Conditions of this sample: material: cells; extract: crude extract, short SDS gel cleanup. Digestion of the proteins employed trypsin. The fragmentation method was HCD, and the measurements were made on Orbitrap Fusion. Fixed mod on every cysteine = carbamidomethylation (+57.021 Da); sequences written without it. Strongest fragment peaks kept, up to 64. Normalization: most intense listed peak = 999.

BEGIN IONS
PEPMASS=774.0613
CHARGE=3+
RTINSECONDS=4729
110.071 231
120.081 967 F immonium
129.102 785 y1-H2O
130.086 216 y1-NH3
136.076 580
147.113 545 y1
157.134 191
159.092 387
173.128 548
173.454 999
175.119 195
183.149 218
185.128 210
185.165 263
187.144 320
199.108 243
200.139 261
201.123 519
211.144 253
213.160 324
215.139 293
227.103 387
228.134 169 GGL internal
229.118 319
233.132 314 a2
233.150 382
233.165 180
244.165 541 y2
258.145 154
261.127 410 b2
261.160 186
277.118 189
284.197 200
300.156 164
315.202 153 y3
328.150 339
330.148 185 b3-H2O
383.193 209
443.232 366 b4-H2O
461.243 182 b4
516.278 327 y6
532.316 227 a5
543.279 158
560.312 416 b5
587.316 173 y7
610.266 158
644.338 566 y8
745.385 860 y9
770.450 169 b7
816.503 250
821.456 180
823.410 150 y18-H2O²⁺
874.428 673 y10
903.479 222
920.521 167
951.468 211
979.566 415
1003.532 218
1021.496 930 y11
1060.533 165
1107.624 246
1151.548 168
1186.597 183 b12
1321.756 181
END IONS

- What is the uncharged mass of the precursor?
  The calculation (m/z − 1.00728) × 3 returns 2319.162 Da.

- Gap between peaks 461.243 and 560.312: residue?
  The spacing of 99.069 matches valine (V), whose residue mass is 99.068.

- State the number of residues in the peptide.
  A total of 24 residues.

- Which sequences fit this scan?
  M(ox)LSIVPLMNGGGLFETGAGGSAPK
Est. probability: 99%
Close rivals: none

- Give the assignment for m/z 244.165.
  The m/z 244.165 peak is y2, meaning the last 2 residues (PK), charge 1+.

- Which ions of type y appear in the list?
  y1, y2, y3, y6, y7, y8, y9, y10 and y11.